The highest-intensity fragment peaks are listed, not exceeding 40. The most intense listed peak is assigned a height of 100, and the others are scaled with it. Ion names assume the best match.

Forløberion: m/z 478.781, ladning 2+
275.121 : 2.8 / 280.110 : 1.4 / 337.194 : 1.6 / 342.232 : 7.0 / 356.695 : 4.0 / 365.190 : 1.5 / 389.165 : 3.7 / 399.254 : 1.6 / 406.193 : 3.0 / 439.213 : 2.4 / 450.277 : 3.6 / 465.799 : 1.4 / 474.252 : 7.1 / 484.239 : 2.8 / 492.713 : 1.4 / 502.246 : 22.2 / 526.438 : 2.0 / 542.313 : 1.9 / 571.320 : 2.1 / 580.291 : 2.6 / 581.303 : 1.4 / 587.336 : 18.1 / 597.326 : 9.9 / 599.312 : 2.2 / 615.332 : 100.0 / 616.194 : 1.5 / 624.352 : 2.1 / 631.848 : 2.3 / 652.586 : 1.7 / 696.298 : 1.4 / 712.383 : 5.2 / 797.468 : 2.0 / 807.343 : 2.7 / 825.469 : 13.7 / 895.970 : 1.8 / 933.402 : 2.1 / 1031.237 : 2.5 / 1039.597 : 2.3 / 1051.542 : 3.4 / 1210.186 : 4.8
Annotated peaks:
  342.232 y3 +PIL
  275.121 b2 +HH
  389.165 b4 +GG
  502.246 b5 +L
  615.332 b6 +L
  712.383 b7 +P
  356.695 b7²⁺
  825.469 b8 +I
  484.239 b5-H2O
  597.326 b6-H2O
  474.252 a5
  587.336 a6
  797.468 a8
  365.190 internal-HGGL
Rank 1: HHGGLLPIL
Probability: 99%
Modified residues: none; Formula: C45H73N13O10; Intensity explained: 78%; Bond coverage: 6 of 8; Protein match: Exosome RNA helicase MTR4 (MTREX, P42285); Residues: 455-463; Organism: Homo sapiens; Neutral mass: 955.547 Da

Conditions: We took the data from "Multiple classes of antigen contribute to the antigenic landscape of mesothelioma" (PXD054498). Species: Homo sapiens. Sample details: material: pleural effusion cells; clinical group: epithelioid malignant pleural mesothelioma; extract: HLA class I peptides (W6/32 immunoprecipitation). Keep in mind that nobody digested this sample with a protease before measuring it. The instrument in this experiment was Bruker Daltonics timsTOF series.